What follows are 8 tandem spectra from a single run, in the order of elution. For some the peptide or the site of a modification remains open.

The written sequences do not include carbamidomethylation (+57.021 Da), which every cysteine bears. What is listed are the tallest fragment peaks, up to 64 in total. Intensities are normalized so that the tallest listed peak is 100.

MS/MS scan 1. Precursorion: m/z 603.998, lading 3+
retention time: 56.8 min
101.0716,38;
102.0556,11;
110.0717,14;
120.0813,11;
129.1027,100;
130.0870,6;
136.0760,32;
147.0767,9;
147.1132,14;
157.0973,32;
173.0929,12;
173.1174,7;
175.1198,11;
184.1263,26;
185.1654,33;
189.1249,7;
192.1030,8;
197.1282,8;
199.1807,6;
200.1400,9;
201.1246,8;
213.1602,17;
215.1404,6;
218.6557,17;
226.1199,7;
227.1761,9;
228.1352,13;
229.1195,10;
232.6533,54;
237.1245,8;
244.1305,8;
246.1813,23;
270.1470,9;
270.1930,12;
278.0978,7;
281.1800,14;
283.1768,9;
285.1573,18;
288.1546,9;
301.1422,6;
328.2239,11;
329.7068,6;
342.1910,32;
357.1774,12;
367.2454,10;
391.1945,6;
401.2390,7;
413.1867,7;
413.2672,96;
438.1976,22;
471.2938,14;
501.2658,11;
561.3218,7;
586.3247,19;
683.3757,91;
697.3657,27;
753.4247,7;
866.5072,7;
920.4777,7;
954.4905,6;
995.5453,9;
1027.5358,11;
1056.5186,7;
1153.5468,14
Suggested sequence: GVQVEIKTDGVPPQDVK picked at isotope +1, 99%
Precursor neutral mass: 1808.972 Da (M+1 peak)
Peak assignments: a2 = 129.1027, y6 = 683.3757, immonium Q = 101.0716, y6²⁺ = 342.1910, b2 = 157.0973, y2 = 246.1813, internal PPQD = 438.1976, y5 = 586.3247, b3 = 285.1573, y1 = 147.1132, internal QVE = 357.1774, immonium E = 102.0556, b10 = 1027.5358, y1-NH3 = 130.0870, y9 = 954.4905

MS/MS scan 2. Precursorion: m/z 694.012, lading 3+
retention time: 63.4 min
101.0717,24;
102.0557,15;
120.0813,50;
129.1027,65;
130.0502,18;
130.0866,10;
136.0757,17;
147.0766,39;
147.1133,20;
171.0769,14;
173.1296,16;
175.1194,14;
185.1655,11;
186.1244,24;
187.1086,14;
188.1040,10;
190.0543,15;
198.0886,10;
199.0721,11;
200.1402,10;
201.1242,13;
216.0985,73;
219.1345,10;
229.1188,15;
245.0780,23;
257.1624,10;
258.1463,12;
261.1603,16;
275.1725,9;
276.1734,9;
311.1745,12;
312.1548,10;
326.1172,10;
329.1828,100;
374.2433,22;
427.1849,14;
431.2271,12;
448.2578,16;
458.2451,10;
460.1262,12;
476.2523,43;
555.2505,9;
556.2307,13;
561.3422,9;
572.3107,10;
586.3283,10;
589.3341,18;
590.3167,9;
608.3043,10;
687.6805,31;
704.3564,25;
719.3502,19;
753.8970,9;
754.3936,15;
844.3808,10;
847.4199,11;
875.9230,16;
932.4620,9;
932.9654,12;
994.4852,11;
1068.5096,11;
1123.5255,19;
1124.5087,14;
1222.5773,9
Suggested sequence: QSLDEVGKVEFQETDVQK picked at isotope +1, 99%
Precursor neutral mass: 2079.014 Da (M+1 peak)
Peak assignments: b3 = 329.1828, b2 = 216.0985, y1-H2O = 129.1027, immonium F = 120.0813, parent-H2O³⁺ = 687.6805, y12²⁺ = 704.3564, internal GK = 186.1244, a1 = 101.0717, internal DE = 245.0780, y3 = 374.2433, y1 = 147.1133, y6 = 719.3502, y9 = 1123.5255, internal SL-CO = 173.1296, y15²⁺ = 875.9230, internal LD = 229.1188, y13²⁺+i = 754.3936, immonium E = 102.0557, b4-NH3 = 427.1849, b5-NH3 = 556.2307, internal SL = 201.1242, y2-NH3 = 258.1463, y16²⁺+i = 932.9654, b3-H2O = 311.1745, b2-NH3 = 199.0721, y7 = 847.4199, y8 = 994.4852, b10-NH3 = 1068.5096, y2-H2O = 257.1624, a2 = 188.1040, b2-H2O = 198.0886, b3-NH3 = 312.1548, y1-NH3 = 130.0866, b11-NH3²⁺ = 608.3043, y5-H2O = 572.3107, y5 = 590.3167, y2 = 275.1725, y13²⁺ = 753.8970, b5-H2O = 555.2505, y16²⁺ = 932.4620

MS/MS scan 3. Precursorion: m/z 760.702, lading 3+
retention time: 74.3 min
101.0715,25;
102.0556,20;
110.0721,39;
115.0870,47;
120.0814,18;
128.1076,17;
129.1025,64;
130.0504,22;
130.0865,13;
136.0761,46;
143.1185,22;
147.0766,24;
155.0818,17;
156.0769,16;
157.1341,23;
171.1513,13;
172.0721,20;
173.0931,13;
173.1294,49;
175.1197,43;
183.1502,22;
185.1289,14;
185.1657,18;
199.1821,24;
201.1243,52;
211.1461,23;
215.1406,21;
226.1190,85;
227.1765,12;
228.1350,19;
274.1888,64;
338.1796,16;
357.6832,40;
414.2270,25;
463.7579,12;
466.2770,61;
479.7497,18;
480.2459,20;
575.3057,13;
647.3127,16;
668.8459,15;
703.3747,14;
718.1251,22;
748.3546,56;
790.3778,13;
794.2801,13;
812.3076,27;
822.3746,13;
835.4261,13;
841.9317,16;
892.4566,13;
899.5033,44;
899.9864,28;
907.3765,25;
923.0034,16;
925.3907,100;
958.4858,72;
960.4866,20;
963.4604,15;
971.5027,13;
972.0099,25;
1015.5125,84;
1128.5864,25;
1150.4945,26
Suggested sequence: EAHTEEDLPQIGPITEEDVR picked at isotope +2, 90%
Precursor neutral mass: 2279.084 Da (M+2 peak)
Peak assignments: b8 = 925.3907, y9 = 1015.5125, y8 = 958.4858, y2 = 274.1888, y6 = 748.3546, y1 = 175.1197, immonium H = 110.0721, b7 = 812.3076, b10 = 1150.4945, immonium Q = 101.0715, b8-H2O = 907.3765, y10 = 1128.5864, a1 = 102.0556, y8²⁺ = 479.7497, y12-NH3²⁺ = 668.8459, a2 = 173.0931

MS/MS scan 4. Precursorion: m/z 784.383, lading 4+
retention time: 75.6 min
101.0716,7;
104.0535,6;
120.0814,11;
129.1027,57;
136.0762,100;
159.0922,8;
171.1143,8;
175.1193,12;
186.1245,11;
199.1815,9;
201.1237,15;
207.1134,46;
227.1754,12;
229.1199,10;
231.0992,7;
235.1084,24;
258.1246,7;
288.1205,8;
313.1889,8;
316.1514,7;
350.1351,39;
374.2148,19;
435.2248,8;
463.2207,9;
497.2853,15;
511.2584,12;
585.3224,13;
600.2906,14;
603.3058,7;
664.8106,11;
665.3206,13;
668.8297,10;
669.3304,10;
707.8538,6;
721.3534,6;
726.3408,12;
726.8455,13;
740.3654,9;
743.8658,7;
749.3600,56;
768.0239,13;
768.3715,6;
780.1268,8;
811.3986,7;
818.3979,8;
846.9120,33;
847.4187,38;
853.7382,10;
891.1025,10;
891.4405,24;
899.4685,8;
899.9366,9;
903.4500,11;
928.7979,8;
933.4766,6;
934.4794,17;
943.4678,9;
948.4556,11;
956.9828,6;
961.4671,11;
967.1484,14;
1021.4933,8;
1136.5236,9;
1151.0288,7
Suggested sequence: YADLLEKHNDELGALDSIDSGKPYDQAR picked at isotope +1, 99%
Protein match: Aldehyde dehydrogenase domain-containing protein (AXG93_3825s1230, A0A176W9A7); Species: Marchantia polymorpha; Precursor neutral mass: 3133.503 Da (M+1 peak)
Peak assignments: immonium Y = 136.0762, y6 = 749.3600, a2 = 207.1134, b3 = 350.1351, y16²⁺+i = 847.4187, y16²⁺ = 846.9120, b2 = 235.1084, y24³⁺+i = 891.4405, y3 = 374.2148, y8 = 934.4794, internal SI = 201.1237, y26³⁺ = 967.1484, b10²⁺ = 600.2906, y13²⁺+i = 726.8455, y9²⁺ = 511.2584, y1 = 175.1193, internal LL = 227.1754, y13²⁺ = 726.3408, internal GK = 186.1245, b11²⁺ = 664.8106, y17²⁺ = 903.4500, y12²⁺+i = 669.3304, y12²⁺ = 668.8297, y24³⁺ = 891.1025, internal DL = 229.1199, y10 = 1136.5236, internal LL-CO = 199.1815, b4 = 463.2207, y15²⁺ = 818.3979, a4 = 435.2248, y9 = 1021.4933, y25³⁺ = 928.7979, internal LG = 171.1143, immonium Q = 101.0716, y21²⁺ = 1151.0288, internal LDS = 316.1514, b12²⁺ = 721.3534

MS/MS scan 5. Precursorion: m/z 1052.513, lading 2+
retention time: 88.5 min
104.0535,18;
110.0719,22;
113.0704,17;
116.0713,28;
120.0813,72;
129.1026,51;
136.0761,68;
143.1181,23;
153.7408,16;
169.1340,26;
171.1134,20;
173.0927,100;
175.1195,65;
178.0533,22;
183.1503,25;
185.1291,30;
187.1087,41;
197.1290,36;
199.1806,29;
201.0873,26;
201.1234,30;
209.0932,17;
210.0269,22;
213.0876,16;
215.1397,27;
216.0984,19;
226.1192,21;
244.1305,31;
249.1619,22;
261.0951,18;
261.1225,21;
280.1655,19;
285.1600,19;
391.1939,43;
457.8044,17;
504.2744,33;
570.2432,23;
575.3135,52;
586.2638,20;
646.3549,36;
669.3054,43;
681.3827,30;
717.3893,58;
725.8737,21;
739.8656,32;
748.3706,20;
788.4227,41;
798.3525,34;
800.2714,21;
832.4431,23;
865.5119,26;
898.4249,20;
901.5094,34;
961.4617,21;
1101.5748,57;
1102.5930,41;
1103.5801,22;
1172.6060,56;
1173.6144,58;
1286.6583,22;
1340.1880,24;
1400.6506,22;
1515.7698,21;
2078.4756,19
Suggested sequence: AEDTNGNDLAAELAAAAITDR picked at isotope +2, 75%; alternatively AEDTNGN(deam)DLAAELAAAAITDR picked at isotope +1, 10%
A deamidated peptide is hard to tell from a heavier isotope of the unmodified one.
Precursor neutral mass: 2103.011 Da (M+2 peak)
Peak assignments (best match): a2 = 173.0927, y1 = 175.1195, y12+i = 1173.6144, y7 = 717.3893, y11 = 1101.5748, y12 = 1172.6060, y5 = 575.3135, y3 = 391.1939, y8 = 788.4227, y6 = 646.3549, y9 = 901.5094, y4 = 504.2744, b2 = 201.0873, b8-NH3 = 800.2714

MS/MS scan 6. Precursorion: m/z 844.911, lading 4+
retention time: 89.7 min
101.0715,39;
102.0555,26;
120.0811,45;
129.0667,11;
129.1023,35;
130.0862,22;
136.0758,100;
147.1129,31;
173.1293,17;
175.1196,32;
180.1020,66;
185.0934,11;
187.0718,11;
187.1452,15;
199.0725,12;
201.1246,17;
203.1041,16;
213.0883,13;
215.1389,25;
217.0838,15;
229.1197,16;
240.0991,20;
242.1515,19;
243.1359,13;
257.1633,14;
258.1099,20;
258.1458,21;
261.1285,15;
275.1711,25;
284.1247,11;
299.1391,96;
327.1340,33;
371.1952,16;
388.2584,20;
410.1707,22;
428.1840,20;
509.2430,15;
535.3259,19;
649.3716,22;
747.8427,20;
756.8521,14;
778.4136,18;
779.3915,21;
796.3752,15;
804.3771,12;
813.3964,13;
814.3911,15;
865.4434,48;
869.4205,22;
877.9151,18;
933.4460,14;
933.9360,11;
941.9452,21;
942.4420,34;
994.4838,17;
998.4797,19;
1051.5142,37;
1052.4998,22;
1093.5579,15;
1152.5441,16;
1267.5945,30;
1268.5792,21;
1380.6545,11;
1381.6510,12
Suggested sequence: YYTVTGQKPDEETLEQIIDTGESENFLQK picked at isotope +1, 99%
Precursor neutral mass: 3375.615 Da (M+1 peak)
Peak assignments: immonium Y = 136.0758, a2 = 299.1391, y7 = 865.4434, immonium F = 120.0811, immonium Q = 101.0715, y9 = 1051.5142, y1-H2O = 129.1023, b16²⁺+i = 942.4420, b2 = 327.1340, y1 = 147.1129, y11 = 1267.5945, immonium E = 102.0555, y2 = 275.1711, internal TL = 215.1389, y1-NH3 = 130.0862, y5 = 649.3716, b3-H2O = 410.1707, y2-NH3 = 258.1458, b16²⁺ = 941.9452, b3 = 428.1840, y3 = 388.2584, b13-H2O²⁺ = 747.8427, internal EQ-H2O = 240.0991, internal EQ = 258.1099, b17²⁺ = 998.4797, internal QI = 242.1515, y4 = 535.3259, y6 = 778.4136, b15²⁺ = 877.9151, y8 = 994.4838, internal TV = 201.1246, internal TV-CO = 173.1293, internal ID = 229.1197, y10 = 1152.5441, internal LEQ = 371.1952, internal TL-CO = 187.1452, b4-H2O = 509.2430, internal DT = 217.0838, b16-NH3²⁺ = 933.4460, b13²⁺ = 756.8521, y2-H2O = 257.1633, internal LE = 243.1359, b14²⁺ = 813.3964, internal PD = 213.0883, y12+i = 1381.6510, b14-H2O²⁺ = 804.3771, internal DT-H2O = 199.0725, internal PD-CO = 185.0934, y12 = 1380.6545, internal GE = 187.0718

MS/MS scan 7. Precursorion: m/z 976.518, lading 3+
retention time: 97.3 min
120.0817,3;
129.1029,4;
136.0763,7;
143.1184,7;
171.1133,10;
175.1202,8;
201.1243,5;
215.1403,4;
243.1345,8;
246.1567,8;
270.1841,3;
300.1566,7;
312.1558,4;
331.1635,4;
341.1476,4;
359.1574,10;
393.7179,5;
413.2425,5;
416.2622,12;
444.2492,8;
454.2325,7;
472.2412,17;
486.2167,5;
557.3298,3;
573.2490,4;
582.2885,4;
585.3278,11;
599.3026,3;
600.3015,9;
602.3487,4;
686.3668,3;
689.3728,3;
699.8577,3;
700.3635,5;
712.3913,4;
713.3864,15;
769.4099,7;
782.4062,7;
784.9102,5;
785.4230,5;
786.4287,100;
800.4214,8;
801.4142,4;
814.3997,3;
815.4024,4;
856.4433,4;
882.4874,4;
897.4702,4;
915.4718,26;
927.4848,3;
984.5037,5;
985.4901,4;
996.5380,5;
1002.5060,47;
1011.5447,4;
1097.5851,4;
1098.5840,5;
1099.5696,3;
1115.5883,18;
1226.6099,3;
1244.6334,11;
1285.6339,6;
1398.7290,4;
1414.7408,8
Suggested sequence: ISDGVLGASPVSSDLLGLELSEPSWGLAR picked at isotope +2, 99%
Protein match: RAF-like serine/threonine-protein kinase PRAF (PRAF, A0A2R6XIK6); Species: Marchantia polymorpha; Precursor neutral mass: 2926.532 Da (M+2 peak)
Peak assignments: y7 = 786.4287, y9 = 1002.5060, y8 = 915.4718, y10 = 1115.5883, b5 = 472.2412, b8 = 713.3864, y4 = 416.2622, y11 = 1244.6334, b6 = 585.3278, internal LG = 171.1133, internal SDGV = 359.1574, internal PVSSDL+i = 600.3015, y1 = 175.1202, y2 = 246.1567, internal LE = 243.1345, y13 = 1414.7408, b9 = 800.4214, a5 = 444.2492, internal LG-CO = 143.1184, b9-H2O = 782.4062, b5-H2O = 454.2325, y7-NH3 = 769.4099, internal GLE = 300.1566, b14 = 1285.6339, b11 = 996.5380, y9-H2O = 984.5037, b2 = 201.1243, y7²⁺ = 393.7179, internal LGLE = 413.2425, y10-H2O+i = 1098.5840, y5 = 602.3487, b15 = 1398.7290, internal LE-CO = 215.1403, b10 = 897.4702, y10-H2O = 1097.5851, internal PVSSDL = 599.3026, a6 = 557.3298, y11-H2O = 1226.6099, internal GVL = 270.1841, y6 = 689.3728

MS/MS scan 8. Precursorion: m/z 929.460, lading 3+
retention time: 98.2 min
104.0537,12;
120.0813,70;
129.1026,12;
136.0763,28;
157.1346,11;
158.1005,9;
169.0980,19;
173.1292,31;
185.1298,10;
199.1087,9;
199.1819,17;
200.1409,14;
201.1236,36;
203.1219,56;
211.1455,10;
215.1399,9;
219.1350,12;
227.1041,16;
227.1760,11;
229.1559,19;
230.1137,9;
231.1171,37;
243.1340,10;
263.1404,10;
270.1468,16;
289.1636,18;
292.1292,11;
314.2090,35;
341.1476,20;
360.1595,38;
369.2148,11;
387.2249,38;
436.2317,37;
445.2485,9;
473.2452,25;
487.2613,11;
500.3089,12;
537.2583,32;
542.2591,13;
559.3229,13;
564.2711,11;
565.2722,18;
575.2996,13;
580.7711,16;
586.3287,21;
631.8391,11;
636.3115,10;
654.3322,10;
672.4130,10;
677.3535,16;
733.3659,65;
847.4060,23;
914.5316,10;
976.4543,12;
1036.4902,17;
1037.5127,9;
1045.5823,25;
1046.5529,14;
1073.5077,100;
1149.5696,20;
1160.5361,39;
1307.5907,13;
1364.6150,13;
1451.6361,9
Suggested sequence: MVELLYDTALLASGFSPENPAEFGGR picked at isotope +2, 99%
Precursor neutral mass: 2785.358 Da (M+2 peak)
Peak assignments: y10 = 1073.5077, immonium F = 120.0813, y7 = 733.3659, a2 = 203.1219, y11 = 1160.5361, b3 = 360.1595, b2 = 231.1171, y4 = 436.2317, y10²⁺ = 537.2583, immonium Y = 136.0763, b4 = 473.2452, y8 = 847.4060, b5 = 586.3287, internal PEN = 341.1476, b10 = 1149.5696, internal PA = 169.0980, y3 = 289.1636, y5 = 565.2722, b9 = 1036.4902, internal LL-CO = 199.1819, internal PE = 227.1041, y11²⁺ = 580.7711, y12 = 1307.5907, y13 = 1364.6150, y9 = 976.4543, immonium M = 104.0537, internal AL-CO = 157.1346, internal SGF = 292.1292, internal LL = 227.1760, y6 = 636.3115, internal EL = 243.1340, internal AL = 185.1298, internal EL-CO = 215.1399, y14 = 1451.6361, internal PE-CO = 199.1087, a4 = 445.2485

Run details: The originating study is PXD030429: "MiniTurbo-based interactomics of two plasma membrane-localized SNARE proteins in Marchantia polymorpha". Sample: Marchantia polymorpha. Protein cleavage by trypsin. Peptides were fragmented with HCD and the spectra were recorded on Q Exactive.